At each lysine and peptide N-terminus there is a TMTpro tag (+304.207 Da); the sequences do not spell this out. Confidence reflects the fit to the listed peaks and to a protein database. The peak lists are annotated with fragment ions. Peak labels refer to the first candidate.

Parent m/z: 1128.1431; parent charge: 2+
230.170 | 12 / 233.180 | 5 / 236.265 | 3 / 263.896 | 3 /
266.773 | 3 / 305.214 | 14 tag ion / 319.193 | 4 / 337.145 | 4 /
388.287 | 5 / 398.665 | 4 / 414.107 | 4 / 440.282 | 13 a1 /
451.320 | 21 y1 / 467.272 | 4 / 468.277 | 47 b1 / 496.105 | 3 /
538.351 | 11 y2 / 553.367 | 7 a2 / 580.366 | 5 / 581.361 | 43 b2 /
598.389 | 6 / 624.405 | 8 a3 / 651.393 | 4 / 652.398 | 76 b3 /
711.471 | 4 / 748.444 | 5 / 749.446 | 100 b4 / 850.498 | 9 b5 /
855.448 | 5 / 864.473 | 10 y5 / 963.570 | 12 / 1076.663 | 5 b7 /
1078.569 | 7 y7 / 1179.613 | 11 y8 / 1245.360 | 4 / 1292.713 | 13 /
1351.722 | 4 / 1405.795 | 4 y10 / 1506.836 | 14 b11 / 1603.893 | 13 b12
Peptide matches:
1. YLAPTILTDVDPNSK (0.99)
PTMs: only the fixed ones
Backbone bonds with an ion: 12 of 14
Measured neutral mass: 2254.272 Da

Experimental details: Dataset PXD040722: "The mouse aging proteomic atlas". The sample originates from Mus musculus. Sample details: strain: C57BL/6J; genotype: wild type; mixed in run: ages 6, 15, 24 and 30 months. Cleaved with trypsin. Run on Orbitrap Fusion Lumos.